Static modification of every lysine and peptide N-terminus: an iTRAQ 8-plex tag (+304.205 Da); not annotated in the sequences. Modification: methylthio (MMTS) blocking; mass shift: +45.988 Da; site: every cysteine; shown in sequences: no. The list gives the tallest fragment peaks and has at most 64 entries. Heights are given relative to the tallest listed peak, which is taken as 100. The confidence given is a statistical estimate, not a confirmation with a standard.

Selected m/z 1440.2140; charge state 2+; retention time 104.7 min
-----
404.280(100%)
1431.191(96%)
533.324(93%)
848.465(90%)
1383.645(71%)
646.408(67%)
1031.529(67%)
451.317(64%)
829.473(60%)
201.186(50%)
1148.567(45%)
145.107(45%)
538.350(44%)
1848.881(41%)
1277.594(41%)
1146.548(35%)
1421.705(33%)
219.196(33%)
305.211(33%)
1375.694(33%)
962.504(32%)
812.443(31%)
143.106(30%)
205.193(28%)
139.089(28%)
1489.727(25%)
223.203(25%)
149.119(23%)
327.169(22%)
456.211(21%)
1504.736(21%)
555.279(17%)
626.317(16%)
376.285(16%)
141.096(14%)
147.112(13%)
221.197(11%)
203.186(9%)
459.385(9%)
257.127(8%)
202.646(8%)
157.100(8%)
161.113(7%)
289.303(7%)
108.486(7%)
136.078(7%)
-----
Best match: VELSDNGELNNLMDSDQYSK (confidence 99%)
Modifications: only the fixed ones
Formula: C107[13C]14H195N31[15N]2O45S
Theoretical neutral mass: 2878.4116 Da
Error: +0.6 ppm
Bond coverage: 14 of 19
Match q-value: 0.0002
What each peak is:
-----
404.280(100%) b1
1431.191(96%) p-H2O++
533.324(93%) b2
848.465(90%) b5
1383.645(71%) n/a
646.408(67%) b3
1031.529(67%) y6
451.317(64%) y1
829.473(60%) y4
201.186(50%) n/a
1148.567(45%) b8
145.107(45%) n/a
538.350(44%) y2
1848.881(41%) b14
1277.594(41%) y8
1146.548(35%) y7
1421.705(33%) n/a
219.196(33%) n/a
305.211(33%) intact tag
1375.694(33%) b10
962.504(32%) b6
812.443(31%) y4-NH3
143.106(30%) n/a
205.193(28%) n/a
139.089(28%) n/a
1489.727(25%) b11
223.203(25%) n/a
149.119(23%) n/a
327.169(22%) n/a
456.211(21%) n/a
1504.736(21%) y10
555.279(17%) n/a
626.317(16%) n/a
376.285(16%) a1
141.096(14%) n/a
147.112(13%) n/a
221.197(11%) n/a
203.186(9%) n/a
459.385(9%) n/a
257.127(8%) n/a
202.646(8%) n/a
157.100(8%) n/a
161.113(7%) n/a
289.303(7%) n/a
108.486(7%) n/a
136.078(7%) imm(Y)
-----

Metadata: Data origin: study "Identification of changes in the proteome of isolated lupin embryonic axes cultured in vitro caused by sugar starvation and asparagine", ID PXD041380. Organisms in this study: Lupinus albus and Lupinus mutabilis. Sample conditions: material: embryonic axes; time: 96 h in vitro culture; medium: Heller medium. Digested with trypsin. The peptides were measured on Q Exactive.